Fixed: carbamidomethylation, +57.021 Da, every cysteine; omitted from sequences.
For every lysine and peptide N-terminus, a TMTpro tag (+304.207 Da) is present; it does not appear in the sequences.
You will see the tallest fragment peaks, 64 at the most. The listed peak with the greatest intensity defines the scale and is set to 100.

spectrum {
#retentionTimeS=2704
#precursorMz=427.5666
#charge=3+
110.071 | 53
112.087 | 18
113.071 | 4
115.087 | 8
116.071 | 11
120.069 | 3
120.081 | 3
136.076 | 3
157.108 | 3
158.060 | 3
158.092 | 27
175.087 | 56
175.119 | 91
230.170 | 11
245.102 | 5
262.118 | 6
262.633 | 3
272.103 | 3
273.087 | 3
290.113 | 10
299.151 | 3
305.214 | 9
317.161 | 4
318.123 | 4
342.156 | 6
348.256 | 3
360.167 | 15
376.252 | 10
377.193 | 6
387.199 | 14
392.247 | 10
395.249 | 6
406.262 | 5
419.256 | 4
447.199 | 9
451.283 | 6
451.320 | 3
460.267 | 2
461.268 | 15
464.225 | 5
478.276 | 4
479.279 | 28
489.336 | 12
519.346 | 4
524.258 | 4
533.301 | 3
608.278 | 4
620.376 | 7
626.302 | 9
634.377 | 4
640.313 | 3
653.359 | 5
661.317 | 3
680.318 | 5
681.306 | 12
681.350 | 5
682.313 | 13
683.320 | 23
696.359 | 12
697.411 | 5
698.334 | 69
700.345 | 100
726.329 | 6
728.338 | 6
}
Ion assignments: H immonium = 110.071, R-17 immonium = 112.087, y1-18 = 157.108, y1-17 = 158.092, y1 = 175.119, y4^2 = 262.633, intact tag = 305.214, a1 = 348.256, b1 = 376.252, y3 = 387.199, b2 = 489.336, y4 = 524.258, b3 = 620.376, y5 = 661.317
Peptide candidates:
1) ALMHHPDR	near certain
Mass error: -0.0 ppm
Intensity explained: 32%
Cleavages seen: 6 of 7
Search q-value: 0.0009
Protein match: DnaJ homolog subfamily C member 7 (DNAJC7, Q99615)
Order taken from the database: P6-D7

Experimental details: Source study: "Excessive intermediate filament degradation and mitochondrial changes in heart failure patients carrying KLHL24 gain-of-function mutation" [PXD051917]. Taxon: Homo sapiens. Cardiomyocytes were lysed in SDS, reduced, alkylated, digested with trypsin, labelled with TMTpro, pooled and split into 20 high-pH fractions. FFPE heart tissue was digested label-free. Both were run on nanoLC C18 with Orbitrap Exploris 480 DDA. Digestion of the proteins employed trypsin. Instrument: Orbitrap Exploris 480, HCD.